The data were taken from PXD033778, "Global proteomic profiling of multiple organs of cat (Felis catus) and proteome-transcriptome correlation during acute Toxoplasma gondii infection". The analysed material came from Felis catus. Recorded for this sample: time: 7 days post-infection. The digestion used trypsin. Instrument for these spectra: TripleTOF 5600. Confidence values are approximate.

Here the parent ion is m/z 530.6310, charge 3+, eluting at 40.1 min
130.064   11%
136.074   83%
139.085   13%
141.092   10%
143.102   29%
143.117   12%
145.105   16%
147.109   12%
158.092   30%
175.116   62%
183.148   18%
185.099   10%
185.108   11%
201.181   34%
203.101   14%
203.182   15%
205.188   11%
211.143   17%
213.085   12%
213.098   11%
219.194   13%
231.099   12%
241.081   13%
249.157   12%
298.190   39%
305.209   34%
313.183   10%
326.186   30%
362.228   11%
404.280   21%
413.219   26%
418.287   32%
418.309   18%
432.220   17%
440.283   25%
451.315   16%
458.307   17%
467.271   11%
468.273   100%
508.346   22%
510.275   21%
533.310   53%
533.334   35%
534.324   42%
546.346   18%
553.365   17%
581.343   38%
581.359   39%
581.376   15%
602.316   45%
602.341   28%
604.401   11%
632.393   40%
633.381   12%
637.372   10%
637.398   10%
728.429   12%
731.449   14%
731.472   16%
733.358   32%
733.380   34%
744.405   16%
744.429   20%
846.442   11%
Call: [iTRAQ8plex]-YIYIMGIQER (fairly high, 90%)
Modified residues: an iTRAQ 8-plex tag on the N-terminus; Elemental formula: C66[13C]7H116N17[15N]O19S; Theoretical neutral mass: 1588.8590 Da; Matched intensity: 34%; Bond coverage: 7 of 9; From protein: Malic enzyme (ME2, A0ABI7XCF1); Position in protein: 82-91; Taxon: Felis catus; Observed mass: 1588.871 Da
Matched peaks: 136.074 imm Y, 158.092 y(1)-NH3, 175.116 y(1), 305.209 whole tag, 432.220 y(3), 440.283 a(1), 468.273 b(1), 553.365 a(2), 581.359 b(2), 602.316 y(5), 733.358 y(6), 744.429 b(3), 846.442 y(7)